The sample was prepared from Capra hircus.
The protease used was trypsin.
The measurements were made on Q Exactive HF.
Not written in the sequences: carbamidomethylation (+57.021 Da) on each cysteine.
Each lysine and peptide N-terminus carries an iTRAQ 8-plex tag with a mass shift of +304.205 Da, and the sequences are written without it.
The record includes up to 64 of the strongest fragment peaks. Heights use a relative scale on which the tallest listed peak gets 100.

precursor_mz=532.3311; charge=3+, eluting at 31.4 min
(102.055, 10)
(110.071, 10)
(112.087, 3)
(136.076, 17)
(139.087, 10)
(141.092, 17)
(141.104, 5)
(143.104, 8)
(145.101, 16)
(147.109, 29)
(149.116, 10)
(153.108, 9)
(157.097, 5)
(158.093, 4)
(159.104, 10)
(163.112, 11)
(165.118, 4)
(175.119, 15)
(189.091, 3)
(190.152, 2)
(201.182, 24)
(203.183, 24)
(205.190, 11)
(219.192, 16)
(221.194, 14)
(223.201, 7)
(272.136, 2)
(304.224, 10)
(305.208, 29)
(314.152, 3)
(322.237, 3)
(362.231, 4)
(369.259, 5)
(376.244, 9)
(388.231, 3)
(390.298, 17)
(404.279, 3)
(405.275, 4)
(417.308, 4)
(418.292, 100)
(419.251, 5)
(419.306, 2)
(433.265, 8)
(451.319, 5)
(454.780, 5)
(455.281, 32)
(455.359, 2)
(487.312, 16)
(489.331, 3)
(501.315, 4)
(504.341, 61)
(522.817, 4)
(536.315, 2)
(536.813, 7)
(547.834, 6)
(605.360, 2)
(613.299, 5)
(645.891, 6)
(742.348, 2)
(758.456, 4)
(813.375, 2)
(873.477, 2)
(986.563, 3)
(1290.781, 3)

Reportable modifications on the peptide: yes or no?
No modification to report.

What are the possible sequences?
{"IDKELVNR": 0.95}

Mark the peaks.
{"102.055": "imm(E)", "112.087": "imm(R-NH3)", "158.093": "y1-NH3", "175.119": "y1", "272.136": "y2-NH3", "388.231": "y3", "390.298": "a1", "501.315": "y4", "547.834": "b4^2"}

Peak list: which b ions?
b4.

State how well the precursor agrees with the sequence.
The theoretical m/z is 532.3294, which gives an error of +3.2 ppm.

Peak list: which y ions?
y1, y3 and y4.

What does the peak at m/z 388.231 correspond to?
At m/z 388.231: y3, corresponding to the last 3 residues (VNR), charge 1+.